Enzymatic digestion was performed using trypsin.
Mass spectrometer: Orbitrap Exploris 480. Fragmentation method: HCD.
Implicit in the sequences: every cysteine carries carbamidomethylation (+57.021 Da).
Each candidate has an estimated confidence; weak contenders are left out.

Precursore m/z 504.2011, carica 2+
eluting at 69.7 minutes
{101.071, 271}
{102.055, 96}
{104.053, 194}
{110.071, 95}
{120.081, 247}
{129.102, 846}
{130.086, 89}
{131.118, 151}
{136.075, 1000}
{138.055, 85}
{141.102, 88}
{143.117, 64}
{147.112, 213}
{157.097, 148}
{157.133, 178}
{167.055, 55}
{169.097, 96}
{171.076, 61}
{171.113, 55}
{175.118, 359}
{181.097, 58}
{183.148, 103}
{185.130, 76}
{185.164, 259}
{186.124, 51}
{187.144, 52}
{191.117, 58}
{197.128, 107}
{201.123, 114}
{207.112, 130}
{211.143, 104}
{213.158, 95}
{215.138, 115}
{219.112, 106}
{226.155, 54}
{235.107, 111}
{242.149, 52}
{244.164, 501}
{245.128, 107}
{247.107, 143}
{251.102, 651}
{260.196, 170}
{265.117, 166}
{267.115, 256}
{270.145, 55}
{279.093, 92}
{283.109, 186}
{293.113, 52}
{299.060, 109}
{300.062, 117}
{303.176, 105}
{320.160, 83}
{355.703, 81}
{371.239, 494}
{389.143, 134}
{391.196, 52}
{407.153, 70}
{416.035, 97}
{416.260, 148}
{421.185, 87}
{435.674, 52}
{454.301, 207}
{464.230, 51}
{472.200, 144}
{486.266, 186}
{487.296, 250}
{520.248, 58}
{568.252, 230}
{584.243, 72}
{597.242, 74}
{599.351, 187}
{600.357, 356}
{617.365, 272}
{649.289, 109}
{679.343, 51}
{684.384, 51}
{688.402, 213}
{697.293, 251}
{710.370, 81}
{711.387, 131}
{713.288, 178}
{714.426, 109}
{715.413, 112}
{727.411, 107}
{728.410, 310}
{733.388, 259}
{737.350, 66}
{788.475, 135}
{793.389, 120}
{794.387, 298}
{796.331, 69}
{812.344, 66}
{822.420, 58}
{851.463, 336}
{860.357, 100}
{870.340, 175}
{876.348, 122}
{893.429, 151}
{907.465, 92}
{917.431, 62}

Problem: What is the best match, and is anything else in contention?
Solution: M(ox)YEFMDR (prob. 0.98)

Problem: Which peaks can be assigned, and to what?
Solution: imm. Y at 136.08, y1 at 175.12, y5 at 697.29, imm. F at 120.08, y4 at 568.25, imm. M at 104.05, a2 at 283.11, prec-CH4SO²⁺ at 472.20, b2-CH4SO at 247.11, y6 at 860.36, imm. E at 102.06, y3 at 421.19
Apparently also in the isolation window: GVYAYPIPK, charge 2, m/z 504.28; its peaks: y1 at 147.11, b2 at 157.10, y2 at 244.16, b3 at 320.16, b4 at 391.20, y4 at 454.30, y5 at 617.37, y6 at 688.40, y7 at 851.46